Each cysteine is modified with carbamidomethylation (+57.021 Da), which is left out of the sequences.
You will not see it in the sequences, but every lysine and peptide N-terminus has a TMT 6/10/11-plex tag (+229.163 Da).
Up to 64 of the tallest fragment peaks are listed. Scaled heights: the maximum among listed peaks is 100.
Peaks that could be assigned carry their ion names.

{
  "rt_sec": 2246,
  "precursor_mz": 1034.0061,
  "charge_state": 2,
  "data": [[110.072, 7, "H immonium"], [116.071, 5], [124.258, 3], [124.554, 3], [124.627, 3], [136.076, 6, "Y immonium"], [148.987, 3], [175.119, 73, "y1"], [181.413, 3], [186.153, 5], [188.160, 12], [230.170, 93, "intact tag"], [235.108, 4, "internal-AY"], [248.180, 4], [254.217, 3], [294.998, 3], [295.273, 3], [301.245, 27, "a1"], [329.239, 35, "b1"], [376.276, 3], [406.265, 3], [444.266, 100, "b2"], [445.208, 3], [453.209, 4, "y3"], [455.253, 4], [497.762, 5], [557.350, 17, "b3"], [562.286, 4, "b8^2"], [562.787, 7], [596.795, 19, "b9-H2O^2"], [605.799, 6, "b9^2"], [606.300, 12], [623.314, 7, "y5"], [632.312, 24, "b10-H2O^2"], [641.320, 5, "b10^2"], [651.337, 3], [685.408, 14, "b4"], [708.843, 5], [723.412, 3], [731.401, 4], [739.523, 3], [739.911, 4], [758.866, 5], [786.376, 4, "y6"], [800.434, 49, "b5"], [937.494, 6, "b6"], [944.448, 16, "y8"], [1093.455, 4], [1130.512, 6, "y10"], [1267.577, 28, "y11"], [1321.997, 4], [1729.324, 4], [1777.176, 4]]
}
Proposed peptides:
1. VDLQDHGESAYAVYDR - 99%
Elemental formula: C87[13C]4H136N23[15N]O31 | Calculated mass: 2065.9908 Da | Precursor mass error: +3.3 ppm | Share of listed intensity explained: 81% | Cleavages seen: 12 of 15 | Source protein: Tenascin (Tnc, Q80YX1) | Organism: Mus musculus

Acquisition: Organism(s): Mus musculus. Proteome profiling of tibialis anterior muscle from wild-type C57BL/6 mice and two dystrophin-deficient Duchenne muscular dystrophy models (mdx and mdx52) at three ages, with three mice per group. Each age was analysed as one TMT10 set containing all three genotypes, then fractionated by peptide isoelectric focusing. Experimental condition: strain: C57BL/6 background; material: tibialis anterior muscle; health: mixed: healthy and Duchenne muscular dystrophy models; multiplexed genotypes: wild type, mdx, mdx52 (3 mice each); fraction: IEF fraction 24. The proteins underwent trypsin digestion. MS/MS on Q Exactive, fragmentation by HCD.